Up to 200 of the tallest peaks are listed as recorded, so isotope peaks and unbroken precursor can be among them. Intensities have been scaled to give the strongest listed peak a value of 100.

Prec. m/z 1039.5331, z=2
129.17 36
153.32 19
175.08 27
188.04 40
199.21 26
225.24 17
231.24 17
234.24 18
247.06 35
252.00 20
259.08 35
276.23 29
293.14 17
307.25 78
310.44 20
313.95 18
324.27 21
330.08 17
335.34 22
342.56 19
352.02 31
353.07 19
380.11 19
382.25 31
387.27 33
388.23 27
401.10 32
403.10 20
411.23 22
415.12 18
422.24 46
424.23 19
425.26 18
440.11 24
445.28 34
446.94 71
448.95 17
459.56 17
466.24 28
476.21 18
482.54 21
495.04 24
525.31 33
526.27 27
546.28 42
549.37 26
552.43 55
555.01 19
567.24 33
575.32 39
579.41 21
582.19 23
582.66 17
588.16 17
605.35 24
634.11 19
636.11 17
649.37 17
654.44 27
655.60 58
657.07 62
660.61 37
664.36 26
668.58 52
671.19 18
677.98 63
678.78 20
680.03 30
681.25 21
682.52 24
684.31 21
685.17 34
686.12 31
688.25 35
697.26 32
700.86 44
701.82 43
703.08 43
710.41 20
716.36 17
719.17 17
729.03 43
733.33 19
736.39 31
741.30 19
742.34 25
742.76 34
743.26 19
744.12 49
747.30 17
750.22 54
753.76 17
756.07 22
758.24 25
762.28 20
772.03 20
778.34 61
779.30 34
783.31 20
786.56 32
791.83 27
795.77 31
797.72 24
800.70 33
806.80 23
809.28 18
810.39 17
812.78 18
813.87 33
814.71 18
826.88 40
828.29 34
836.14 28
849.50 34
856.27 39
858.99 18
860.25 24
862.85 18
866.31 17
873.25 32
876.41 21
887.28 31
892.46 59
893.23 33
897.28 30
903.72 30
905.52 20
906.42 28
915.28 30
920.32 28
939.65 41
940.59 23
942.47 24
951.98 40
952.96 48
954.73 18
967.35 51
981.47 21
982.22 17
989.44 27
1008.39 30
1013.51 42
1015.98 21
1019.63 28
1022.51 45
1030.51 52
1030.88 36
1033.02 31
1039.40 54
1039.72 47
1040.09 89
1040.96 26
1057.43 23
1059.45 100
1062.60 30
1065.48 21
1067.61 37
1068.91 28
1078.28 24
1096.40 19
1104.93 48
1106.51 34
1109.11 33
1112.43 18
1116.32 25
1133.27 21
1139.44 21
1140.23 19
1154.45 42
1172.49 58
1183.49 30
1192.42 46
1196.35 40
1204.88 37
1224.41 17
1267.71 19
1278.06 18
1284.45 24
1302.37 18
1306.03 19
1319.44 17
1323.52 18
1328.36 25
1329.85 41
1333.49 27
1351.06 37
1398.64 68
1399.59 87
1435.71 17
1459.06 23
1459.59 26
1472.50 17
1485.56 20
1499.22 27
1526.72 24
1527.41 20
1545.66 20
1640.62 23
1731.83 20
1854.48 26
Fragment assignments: 175.08 y1, 466.24 y4, 567.24 y5, 654.44 y6, 741.30 y7, 1154.45 y11, 1398.64 y13, 1526.72 y14, 552.43 b4, 422.24 b3-NH3, 906.42 b7-H2O, 411.23 a3, 1030.51 p-H2O++
Best hit: KYFIKDEVNVTSSTGSFR
Confidence: very likely
Other possibilities: none found
Chemical formula: C93H144N24O30 | Bond coverage: 8 of 17 | Protein match: Carbohydrate-selective porin OprB (Tery_4466, Q10WC1) | Organism: Trichodesmium erythraeum | Neutral mass: 2077.052 Da | Stretches of unproven order: K1-I4, D6-E7, V8-T11, G15-F17

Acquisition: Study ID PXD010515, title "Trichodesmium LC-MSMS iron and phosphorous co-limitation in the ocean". The sample derives from Trichodesmium erythraeum IMS101. Protease for the digest: trypsin. Instrument = Orbitrap Fusion. The fragment scans are low resolution (about ±0.5 m/z).